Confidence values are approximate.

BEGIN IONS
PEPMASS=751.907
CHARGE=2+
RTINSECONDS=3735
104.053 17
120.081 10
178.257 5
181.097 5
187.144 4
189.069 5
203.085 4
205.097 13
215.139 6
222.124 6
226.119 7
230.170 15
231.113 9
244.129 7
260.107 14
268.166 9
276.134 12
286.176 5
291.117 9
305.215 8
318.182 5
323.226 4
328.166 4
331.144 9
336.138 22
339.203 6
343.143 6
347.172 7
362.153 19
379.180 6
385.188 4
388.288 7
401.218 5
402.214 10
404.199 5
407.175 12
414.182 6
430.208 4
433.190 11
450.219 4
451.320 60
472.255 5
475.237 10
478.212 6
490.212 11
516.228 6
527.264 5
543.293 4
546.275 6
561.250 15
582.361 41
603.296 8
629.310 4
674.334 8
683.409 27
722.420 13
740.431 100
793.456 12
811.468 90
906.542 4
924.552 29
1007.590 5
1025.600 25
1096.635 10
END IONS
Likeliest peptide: FGMAATLAGTMK(+304.21)
Conf.: firm
Modifications: a TMTpro tag on K12
Molecular formula: C60[13C]7H112N14[15N]2O18S2
Source protein: Very long-chain specific acyl-CoA dehydrogenase, mitochondrial (Acadvl, P50544)
Residues: 343-354
Organism: Mus musculus
Precursor neutral mass: 1501.799 Da
Ions assigned:
451.320: y1
582.361: y2
683.409: y3
740.431: y4
811.468: y5
924.552: y6
1025.600: y7
1096.635: y8
205.097: b2
336.138: b3
407.175: b4
478.212: b5
722.420: y4-18
793.456: y5-18
906.542: y6-18
1007.590: y7-18
561.250: b6-18
674.334: b7-18
379.180: a4
450.219: a5
187.144: int(TL-28)
189.069: int(GM)
203.085: int(MA)
215.139: int(TL)
226.119: int(AAT-18)
244.129: int(AAT)
260.107: int(GMA)
268.166: int(ATL-18)
286.176: int(ATL)
331.144: int(GMAA)
104.053: immonium M
120.081: immonium F
305.215: intact tag

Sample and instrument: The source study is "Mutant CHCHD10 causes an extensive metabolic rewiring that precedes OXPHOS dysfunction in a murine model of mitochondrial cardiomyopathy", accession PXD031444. The biological source of the sample is Mus musculus. Peptides were generated by digestion with trypsin. Mass spectrometer Orbitrap Fusion Lumos, fragmentation HCD.